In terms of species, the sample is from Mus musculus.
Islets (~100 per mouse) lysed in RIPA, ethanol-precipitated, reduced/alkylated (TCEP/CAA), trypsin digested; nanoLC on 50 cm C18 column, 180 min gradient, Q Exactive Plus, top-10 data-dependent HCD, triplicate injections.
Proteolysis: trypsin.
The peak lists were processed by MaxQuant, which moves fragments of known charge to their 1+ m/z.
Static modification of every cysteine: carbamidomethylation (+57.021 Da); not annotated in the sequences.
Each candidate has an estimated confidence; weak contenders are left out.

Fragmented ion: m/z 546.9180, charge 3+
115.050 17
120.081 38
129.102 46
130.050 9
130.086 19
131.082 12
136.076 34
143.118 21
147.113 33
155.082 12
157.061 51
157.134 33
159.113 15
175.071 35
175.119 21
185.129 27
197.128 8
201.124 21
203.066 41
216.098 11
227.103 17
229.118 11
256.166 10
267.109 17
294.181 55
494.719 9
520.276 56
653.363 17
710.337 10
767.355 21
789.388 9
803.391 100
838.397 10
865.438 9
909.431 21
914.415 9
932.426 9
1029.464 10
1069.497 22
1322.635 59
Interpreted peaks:
147.113  y1
294.181  y2
520.276  y4
803.391  y7
932.426  y8
1069.497  y9
1322.635  y12
203.066  b2
129.102  y1-H2O
130.086  y1-NH3
710.337  y13-NH3 2+
767.355  y14-H2O 2+
175.071  a2
155.082  int(PG)
227.103  int(EP)
267.109  int(HE)
120.081  immonium F
Ranked matches: {"SDNPGVHEPGEPEFK": "99%"}
Molecular formula: C71H103N19O26
Monoisotopic mass: 1637.7322 Da
Precursor error: +0.0 ppm
Intensity explained: 60%
Backbone bonds with an ion: 8 of 14
Order not shown by the fragments: S1-D2, P4-V6, P9-E11, P12-E13